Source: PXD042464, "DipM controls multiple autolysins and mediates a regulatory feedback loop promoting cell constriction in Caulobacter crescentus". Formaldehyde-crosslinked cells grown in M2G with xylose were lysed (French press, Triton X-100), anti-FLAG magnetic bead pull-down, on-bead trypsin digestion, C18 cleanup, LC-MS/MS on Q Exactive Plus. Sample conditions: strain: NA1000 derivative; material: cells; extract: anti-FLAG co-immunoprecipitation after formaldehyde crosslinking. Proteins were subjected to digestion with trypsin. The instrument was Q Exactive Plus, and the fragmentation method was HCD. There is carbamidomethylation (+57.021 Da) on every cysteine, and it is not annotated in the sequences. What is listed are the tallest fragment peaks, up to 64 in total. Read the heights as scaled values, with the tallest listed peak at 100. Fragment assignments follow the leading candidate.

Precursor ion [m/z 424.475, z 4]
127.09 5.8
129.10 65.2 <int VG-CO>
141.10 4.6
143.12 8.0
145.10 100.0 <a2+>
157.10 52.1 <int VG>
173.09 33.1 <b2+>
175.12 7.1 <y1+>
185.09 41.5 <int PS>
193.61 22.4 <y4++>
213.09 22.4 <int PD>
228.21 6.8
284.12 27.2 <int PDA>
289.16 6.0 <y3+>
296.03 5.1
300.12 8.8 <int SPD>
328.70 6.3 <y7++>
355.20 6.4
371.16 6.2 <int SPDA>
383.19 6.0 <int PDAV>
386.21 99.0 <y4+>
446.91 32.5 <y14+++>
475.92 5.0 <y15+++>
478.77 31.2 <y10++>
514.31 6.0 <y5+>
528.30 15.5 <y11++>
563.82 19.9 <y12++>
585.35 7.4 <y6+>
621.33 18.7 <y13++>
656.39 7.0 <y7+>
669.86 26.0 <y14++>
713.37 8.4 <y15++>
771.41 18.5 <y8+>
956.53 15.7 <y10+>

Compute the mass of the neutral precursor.
1693.871 Da, found by subtracting 1.00728 from the m/z and multiplying the difference by 4.

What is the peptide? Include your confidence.
TAPSPDAVGKDAAKPGGR [confident]

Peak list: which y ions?
y1, y3, y4, y5, y6, y7, y8, y10, y11, y12, y13, y14 and y15.

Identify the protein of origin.
Uncharacterized protein (CCNA_03970, A0A0H3IWJ9), residues 46 to 63.